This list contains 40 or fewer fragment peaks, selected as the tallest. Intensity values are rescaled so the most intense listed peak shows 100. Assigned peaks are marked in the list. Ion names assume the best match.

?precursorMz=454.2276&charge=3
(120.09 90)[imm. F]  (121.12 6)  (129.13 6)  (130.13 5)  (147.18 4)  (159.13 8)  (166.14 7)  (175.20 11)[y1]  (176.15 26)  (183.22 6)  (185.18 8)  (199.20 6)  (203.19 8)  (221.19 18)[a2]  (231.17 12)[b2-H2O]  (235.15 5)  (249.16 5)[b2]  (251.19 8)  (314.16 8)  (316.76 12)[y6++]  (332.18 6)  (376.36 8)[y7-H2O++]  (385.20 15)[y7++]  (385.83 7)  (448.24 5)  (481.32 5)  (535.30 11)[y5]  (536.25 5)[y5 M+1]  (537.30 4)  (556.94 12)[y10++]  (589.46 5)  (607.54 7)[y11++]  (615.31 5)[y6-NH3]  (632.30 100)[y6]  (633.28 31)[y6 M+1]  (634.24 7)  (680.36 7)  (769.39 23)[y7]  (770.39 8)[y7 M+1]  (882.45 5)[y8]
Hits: {"FTTEIHPSCVAR": "99%"}
Bonds covered: 7 of 11
Protein: Ephrin type-A receptor 2 (Epha2, Q03145)
Position in protein: 605-616
Protein's organism: Mus musculus
Observed mass: 1359.661 Da
Stretches of unproven order: T3-E4, S8-A11

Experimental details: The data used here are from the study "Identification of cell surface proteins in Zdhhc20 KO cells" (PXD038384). The material is from Mus musculus. Conditions of this sample: material: pancreatic cancer cells; genotype: wild type (parental); extract: cell surface biotinylation enrichment. Digested with trypsin. Tandem mass spectra were obtained on Orbitrap Fusion Lumos by means of HCD fragmentation. The fragment scans are low resolution (about ±0.5 m/z).